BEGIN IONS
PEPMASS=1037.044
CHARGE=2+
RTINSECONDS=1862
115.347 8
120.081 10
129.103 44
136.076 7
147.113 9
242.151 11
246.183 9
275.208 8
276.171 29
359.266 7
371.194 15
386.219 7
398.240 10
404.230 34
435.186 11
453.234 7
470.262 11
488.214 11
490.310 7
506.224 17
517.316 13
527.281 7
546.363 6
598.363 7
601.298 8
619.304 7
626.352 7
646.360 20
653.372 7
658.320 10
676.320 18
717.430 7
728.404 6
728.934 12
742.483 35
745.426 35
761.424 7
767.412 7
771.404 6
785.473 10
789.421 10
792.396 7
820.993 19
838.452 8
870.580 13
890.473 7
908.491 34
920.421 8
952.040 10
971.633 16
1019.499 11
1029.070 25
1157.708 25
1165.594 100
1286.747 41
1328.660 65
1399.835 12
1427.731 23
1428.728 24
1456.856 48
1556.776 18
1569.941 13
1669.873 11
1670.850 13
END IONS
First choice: FKQLEVYPTEANYMLVK (99%)
Modified residues: none
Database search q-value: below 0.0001
Protein's organism: Methanococcus maripaludis
Order not shown by the fragments: F1-K2, P8-E10
Peak labels:
120.081	immonium F
129.103	y1-H2O
136.076	immonium Y
147.113	y1
242.151	QL internal
246.183	y2
276.171	b2
359.266	y3
371.194	QLE internal
386.219	b3-H2O
404.230	b3
470.262	QLEV internal
490.310	y4
517.316	b4
646.360	b5
653.372	y5
717.430	a6
728.404	b6-NH3
745.426	b6
767.412	y6
792.396	b13(2+)
838.452	y7
890.473	b7-H2O
908.491	b7
1165.594	y10
1328.660	y11
1427.731	y12
1428.728	y12 M+1
1556.776	y13
1669.873	y14

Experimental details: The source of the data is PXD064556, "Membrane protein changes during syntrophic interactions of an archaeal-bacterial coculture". Species in the dataset: Nitratidesulfovibrio vulgaris str. Hildenborough and Methanococcus maripaludis S2. Conditions of this sample: treatment: monoculture; material: whole cells; medium: CCMA medium, anaerobic, 37 °C; time: stationary phase. Cleaved with trypsin. Recorded with HCD fragmentation (instrument: Orbitrap Exploris 480).